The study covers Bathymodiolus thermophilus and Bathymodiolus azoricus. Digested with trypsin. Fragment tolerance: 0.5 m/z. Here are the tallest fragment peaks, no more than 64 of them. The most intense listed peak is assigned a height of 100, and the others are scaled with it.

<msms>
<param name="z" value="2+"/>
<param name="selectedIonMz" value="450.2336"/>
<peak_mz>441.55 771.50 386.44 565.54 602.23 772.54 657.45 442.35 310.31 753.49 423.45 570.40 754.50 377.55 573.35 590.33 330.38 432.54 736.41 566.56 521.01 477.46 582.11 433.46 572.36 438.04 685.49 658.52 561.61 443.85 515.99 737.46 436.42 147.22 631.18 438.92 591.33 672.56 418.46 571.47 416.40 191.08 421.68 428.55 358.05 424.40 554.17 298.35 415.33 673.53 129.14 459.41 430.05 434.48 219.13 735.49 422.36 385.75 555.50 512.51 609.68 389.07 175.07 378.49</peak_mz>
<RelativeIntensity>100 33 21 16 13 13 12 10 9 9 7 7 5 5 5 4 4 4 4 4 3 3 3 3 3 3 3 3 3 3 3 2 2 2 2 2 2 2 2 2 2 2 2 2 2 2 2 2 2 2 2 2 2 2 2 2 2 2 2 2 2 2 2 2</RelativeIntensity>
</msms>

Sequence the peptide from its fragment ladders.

The precursor's neutral mass is 898.453 Da, given m/z 450.2336 and charge 2+.

Here is the y series, read from the C-terminus and starting from water plus a proton (19.018):
y1 147.22: +128.20 = K/Q
y2 310.31: +163.09 = Y
y3 423.45: +113.14 = L/I
y4 570.40: +146.95 = F
y5 657.45: +87.05 = S
y6 771.50: +114.05 = N
Step from the final y ion to the whole peptide (MH+): 127.96 = a mass that would fit K/Q, or A + G

Stepping through the b ions from the N-terminus, beginning from a proton (1.007):
b ion 330.38: +329.37 = a stretch that the mass alone does not identify
b ion 477.46: +147.08 = F
b ion 590.33: +112.87 = L/I
b ion 753.49: +163.16 = Y
MH+ less water exceeds the last b ion by 127.96, corresponding to K/Q

So far the sequence reads [gap 127.96]NSFLY(K/Q), with masses in place of the unread parts. I and L are not distinguished.

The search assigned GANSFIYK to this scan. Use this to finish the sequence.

127.96 Da is GA, whose residues add up to 128.059.
The whole peptide comes to 898.455 Da, against 898.453 measured.

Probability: 98%
Peaks accounted for: 147.22 -> y1; 310.31 -> y2; 330.38 -> b4; 386.44 -> y6²⁺; 423.45 -> y3; 424.40 -> y3 isotope; 441.55 -> p-H2O²⁺; 477.46 -> b5; 570.40 -> y4; 571.47 -> y4 isotope; 572.36 -> b6-H2O; 573.35 -> b6-NH3; 590.33 -> b6; 591.33 -> b6 isotope; 657.45 -> y5; 658.52 -> y5 isotope; 736.41 -> b7-NH3; 737.46 -> b7-NH3 isotope; 753.49 -> b7; 771.50 -> y6; 772.54 -> y6 isotope